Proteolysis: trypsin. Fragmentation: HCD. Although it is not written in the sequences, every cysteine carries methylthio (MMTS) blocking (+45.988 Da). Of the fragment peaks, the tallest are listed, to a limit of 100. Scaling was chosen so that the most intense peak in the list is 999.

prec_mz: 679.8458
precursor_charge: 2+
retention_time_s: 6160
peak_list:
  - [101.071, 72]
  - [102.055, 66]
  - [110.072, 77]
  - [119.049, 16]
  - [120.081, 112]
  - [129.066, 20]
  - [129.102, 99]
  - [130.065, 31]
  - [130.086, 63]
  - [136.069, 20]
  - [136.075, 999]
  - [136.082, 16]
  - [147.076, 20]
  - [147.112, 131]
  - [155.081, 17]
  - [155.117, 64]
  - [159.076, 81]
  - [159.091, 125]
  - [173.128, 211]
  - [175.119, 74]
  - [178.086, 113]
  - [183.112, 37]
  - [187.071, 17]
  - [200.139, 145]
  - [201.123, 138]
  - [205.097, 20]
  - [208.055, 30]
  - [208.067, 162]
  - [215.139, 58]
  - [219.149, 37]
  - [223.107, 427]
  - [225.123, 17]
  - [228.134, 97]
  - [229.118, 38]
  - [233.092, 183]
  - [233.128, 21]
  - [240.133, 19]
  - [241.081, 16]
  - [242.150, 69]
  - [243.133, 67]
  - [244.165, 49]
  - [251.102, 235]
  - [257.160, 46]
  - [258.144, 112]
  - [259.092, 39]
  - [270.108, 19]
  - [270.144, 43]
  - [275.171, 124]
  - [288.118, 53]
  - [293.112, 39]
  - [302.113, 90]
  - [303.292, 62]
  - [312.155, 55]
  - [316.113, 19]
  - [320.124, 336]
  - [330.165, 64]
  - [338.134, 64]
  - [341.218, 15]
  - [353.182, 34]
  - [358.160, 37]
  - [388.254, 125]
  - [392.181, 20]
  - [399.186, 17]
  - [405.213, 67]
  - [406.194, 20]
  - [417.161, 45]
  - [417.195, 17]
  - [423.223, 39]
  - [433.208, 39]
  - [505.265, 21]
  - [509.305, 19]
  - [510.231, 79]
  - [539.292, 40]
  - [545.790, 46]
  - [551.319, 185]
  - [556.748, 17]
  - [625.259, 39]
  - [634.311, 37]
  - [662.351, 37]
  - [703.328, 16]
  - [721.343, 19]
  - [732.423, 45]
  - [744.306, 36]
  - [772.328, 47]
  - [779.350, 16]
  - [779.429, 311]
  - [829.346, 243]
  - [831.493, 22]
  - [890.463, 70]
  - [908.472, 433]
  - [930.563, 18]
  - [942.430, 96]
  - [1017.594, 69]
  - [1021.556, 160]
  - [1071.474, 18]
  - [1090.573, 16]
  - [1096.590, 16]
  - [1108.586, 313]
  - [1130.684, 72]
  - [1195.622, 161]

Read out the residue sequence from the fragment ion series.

The uncharged mass of the precursor at m/z 679.8458 (2+) is 1357.677 Da.

The y series goes from the C-terminus, and its starting value is water plus a proton (19.018):
y1 147.112: +128.094 = K
y2 275.171: +128.059 = Q
y3 388.254: +113.083 = L/I
y4 551.319: +163.065 = Y
y6 779.429: +228.110 = possibly D + L/I, or E + V, or M + P
y7 908.472: +129.043 = E
y8 1021.556: +113.084 = L/I
y9 1108.586: +87.030 = S
y10 1195.622: +87.036 = S
Spacing between the final y ion and MH+: 163.06 = Y

b fragments, read from the N-terminus, starting with one proton (1.007):
b2 251.102: +250.095 = possibly S + Y
b3 338.134: +87.032 = S

From these steps alone: YSSLE[gap 228.110]YLQK. Any L could be I.

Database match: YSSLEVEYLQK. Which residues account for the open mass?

228.110 = VE (calculated 228.111)
The peptide's calculated mass is 1357.677 Da.

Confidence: confident, 99%
Peaks accounted for:
147.11 → y1 +K
275.17 → y2 +Q
388.25 → y3 +L
551.32 → y4 +Y
779.43 → y6 +VE
908.47 → y7 +E
1021.56 → y8 +L
1108.59 → y9 +S
1195.62 → y10 +S
251.10 → b2 +YS
338.13 → b3 +S
129.10 → y1-H2O
130.09 → y1-NH3
257.16 → y2-H2O
258.14 → y2-NH3
662.35 → y5-H2O
890.46 → y7-H2O
1090.57 → y9-H2O
545.79 → y9-H2O^2
233.09 → b2-H2O
320.12 → b3-H2O
433.21 → b4-H2O
223.11 → a2
173.13 → internal SL-CO
183.11 → internal SL-H2O
201.12 → internal SL
215.14 → internal LE-CO
225.12 → internal LE-H2O
229.12 → internal EV
242.15 → internal LQ
243.13 → internal LE
293.11 → internal EY
312.16 → internal SLE-H2O
330.17 → internal SLE
358.16 → internal EVE
392.18 → internal VEY
405.21 → internal YLQ
406.19 → internal EYL
417.20 → internal SSLE
505.27 → internal VEYL
101.07 → Q immonium
102.06 → E immonium
136.08 → Y immonium
Likely also present: NILSVVGTDALKK (2+, m/z 679.41): b2 228.13, b3 341.22, y7 732.42, y8 831.49, y9 930.56, y10 1017.59, y11 1130.68